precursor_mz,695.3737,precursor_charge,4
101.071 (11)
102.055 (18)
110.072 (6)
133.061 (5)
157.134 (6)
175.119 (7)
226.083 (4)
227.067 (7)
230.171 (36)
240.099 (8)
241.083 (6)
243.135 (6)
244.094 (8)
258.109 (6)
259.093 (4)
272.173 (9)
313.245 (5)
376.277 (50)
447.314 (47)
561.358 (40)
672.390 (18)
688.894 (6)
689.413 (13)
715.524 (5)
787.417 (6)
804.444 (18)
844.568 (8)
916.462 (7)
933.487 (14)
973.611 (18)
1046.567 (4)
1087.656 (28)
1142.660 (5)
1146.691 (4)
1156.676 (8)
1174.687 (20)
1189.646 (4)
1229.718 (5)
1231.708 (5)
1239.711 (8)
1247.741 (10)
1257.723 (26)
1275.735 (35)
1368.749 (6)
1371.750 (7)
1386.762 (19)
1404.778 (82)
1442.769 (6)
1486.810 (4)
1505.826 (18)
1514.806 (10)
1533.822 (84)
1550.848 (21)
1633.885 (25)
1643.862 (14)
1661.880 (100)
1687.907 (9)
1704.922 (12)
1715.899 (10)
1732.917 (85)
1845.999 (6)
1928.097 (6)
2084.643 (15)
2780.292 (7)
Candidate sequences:
  K[+229.1629]K[+229.1629]EENSTEEQALEDQNAK[+229.1629] (99%)
PTMs: a TMT 6/10/11-plex tag on K1, a TMT 6/10/11-plex tag on K2 and a TMT 6/10/11-plex tag on K18 | Molecular formula: C108[13C]12H199N28[15N]3O43 | Calculated mass: 2777.4652 Da | Intensity explained: 85% | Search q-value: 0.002 | Taxon: Homo sapiens | Observed mass: 2777.466 Da | Stretches of unproven order: none
Peak annotations: {"immonium Q": 101.07, "immonium E": 102.06, "internal EN-18": 226.08, "tag ion": 230.17, "internal EQ-18": 240.10, "internal EE-18": 241.08, "internal LE": 243.14, "internal EN": 244.09, "internal EQ": 258.11, "internal EE": 259.09, "y1": 376.28, "y2": 447.31, "y3": 561.36, "y4-17": 672.39, "y4": 689.41, "b2": 715.52, "y5-17": 787.42, "y5": 804.44, "b3": 844.57, "y6-17": 916.46, "y6": 933.49, "b4": 973.61, "y7": 1046.57, "b5": 1087.66, "a6": 1146.69, "b6-18": 1156.68, "b6": 1174.69, "a7": 1247.74, "b7-18": 1257.72, "b7": 1275.74, "b8-18": 1386.76, "b8": 1404.78, "a9": 1505.83, "b9": 1533.82, "a10": 1633.89, "b10-18": 1643.86, "b10": 1661.88, "a11": 1704.92, "b11-17": 1715.90, "b11": 1732.92, "b12": 1846.00}

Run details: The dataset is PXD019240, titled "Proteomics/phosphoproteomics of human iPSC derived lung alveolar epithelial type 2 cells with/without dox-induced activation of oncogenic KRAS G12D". The sample was sourced from Homo sapiens. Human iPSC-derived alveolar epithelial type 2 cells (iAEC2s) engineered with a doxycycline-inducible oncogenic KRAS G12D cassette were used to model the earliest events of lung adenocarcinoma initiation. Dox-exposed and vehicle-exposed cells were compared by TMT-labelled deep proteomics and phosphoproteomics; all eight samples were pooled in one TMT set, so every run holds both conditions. Sample details: strain: iPSC line with NKX2-1 GFP and SFTPC tdTomato reporters; material: iPSC-derived alveolar epithelial type 2 cells; genotype: doxycycline-inducible KRAS G12D in AAVS1; extract: whole proteome; tmt mix: doxycycline vs vehicle. Protein cleavage by trypsin. Spectra were acquired on Q Exactive HF-X. These are deconvoluted peaks, so an ion of higher charge, the precursor included, can appear at its 1+ m/z.